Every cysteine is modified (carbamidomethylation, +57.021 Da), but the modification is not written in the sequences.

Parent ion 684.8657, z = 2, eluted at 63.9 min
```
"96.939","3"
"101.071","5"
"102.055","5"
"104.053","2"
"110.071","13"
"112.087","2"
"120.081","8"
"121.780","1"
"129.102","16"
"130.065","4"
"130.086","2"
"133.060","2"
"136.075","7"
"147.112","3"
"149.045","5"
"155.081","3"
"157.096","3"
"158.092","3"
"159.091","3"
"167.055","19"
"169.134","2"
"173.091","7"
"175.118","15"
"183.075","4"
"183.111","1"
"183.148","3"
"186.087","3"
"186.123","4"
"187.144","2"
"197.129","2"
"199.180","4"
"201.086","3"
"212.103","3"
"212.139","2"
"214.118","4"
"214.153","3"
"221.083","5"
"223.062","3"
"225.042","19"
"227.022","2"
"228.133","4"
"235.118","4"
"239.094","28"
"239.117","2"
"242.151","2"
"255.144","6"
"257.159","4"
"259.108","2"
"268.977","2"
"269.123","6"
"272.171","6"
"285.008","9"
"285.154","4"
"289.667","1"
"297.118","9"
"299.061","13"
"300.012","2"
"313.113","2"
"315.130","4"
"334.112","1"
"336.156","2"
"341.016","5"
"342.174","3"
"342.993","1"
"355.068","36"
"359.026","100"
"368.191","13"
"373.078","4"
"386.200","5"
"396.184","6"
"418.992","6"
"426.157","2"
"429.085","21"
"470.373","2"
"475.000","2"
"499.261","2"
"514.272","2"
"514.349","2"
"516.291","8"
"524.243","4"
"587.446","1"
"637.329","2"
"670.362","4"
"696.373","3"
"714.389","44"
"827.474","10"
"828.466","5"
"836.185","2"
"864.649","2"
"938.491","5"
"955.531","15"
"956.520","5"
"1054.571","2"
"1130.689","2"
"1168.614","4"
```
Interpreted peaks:
m/z 175.118: y(1) +R
m/z 272.171: y(2) +P
m/z 516.291: y(4) +PF
m/z 714.389: y(6) +PT
m/z 827.474: y(7) +L
m/z 955.531: y(8) +Q
m/z 201.086: b(2) +EA
m/z 315.130: b(4) +GG
m/z 158.092: y(1)-NH3
m/z 255.144: y(2)-NH3
m/z 499.261: y(4)-NH3
m/z 696.373: y(6)-H2O
m/z 183.075: b(2)-H2O
m/z 297.118: b(4)-H2O
m/z 396.184: b(5)-H2O
m/z 524.243: b(6)-H2O
m/z 637.329: b(7)-H2O
m/z 102.055: a(1)
m/z 173.091: a(2)
m/z 186.087: internal AGG
m/z 214.118: internal GGV
m/z 285.154: internal GVQ
m/z 342.174: internal GGVQ
m/z 101.071: imm(Q)
m/z 112.087: imm(R-NH3)
m/z 120.081: imm(F)
Proposed peptides:
1) EAGGVQLPTPFPR	very strong, 99%
PTMs: none; Chemical formula: C62H97N17O18; Monoisotopic mass: 1367.7197 Da; Matched intensity: 29%; Backbone bonds with an ion: 8 of 12; Order not shown by the fragments: E1-A2, P8-T9, P10-F11

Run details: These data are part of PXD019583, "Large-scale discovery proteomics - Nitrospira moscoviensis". The sample derives from Nitrospira moscoviensis. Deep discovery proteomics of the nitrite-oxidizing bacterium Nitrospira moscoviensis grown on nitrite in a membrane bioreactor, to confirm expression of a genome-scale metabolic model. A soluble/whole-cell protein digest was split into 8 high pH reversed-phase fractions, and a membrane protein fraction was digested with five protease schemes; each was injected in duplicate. The sample: run type: fraction series; strain: M-1; genome: NZ_CP011801.1; material: cells; medium: NOB mineral salts medium with nitrite; setting: membrane bioreactor, steady state; extract: soluble protein fraction, high pH reversed-phase fractionated; fraction: high pH fraction 6. The digesting enzyme was trypsin. Instrument = Q Exactive.